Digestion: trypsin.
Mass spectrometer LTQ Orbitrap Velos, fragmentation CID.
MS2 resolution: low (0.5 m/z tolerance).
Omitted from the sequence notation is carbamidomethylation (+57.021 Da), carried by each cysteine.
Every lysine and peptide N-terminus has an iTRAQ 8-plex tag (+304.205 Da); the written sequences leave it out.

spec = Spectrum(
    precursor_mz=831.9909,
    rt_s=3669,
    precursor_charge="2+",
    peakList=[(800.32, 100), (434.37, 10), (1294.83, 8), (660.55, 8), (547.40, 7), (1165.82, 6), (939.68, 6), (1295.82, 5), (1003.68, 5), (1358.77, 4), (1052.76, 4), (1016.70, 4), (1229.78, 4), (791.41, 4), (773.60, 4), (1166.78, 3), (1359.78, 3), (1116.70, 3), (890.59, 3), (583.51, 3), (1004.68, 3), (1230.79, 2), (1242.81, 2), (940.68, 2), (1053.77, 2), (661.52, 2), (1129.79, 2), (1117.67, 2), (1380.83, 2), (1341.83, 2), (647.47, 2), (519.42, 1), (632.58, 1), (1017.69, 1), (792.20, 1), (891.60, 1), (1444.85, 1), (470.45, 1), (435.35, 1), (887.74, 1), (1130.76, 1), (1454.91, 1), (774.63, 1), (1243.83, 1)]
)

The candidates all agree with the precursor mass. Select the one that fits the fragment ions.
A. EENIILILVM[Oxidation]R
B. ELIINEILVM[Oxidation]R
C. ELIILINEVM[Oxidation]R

B, which is ELIINEILVM[Oxidation]R.

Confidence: high, 99%
Explained peaks: [(890.59, "y7"), (1003.68, "y8"), (1116.70, "y9"), (1229.78, "y10"), (434.37, "b1"), (547.40, "b2"), (660.55, "b3"), (773.60, "b4"), (1016.70, "b6"), (1129.79, "b7"), (1242.81, "b8"), (519.42, "a2"), (435.35, "b1 isotope"), (661.52, "b3 isotope"), (774.63, "b4 isotope"), (891.60, "y7 isotope"), (1004.68, "y8 isotope"), (1017.69, "b6 isotope"), (1117.67, "y9 isotope"), (1130.76, "b7 isotope"), (1230.79, "y10 isotope"), (1243.83, "b8 isotope")]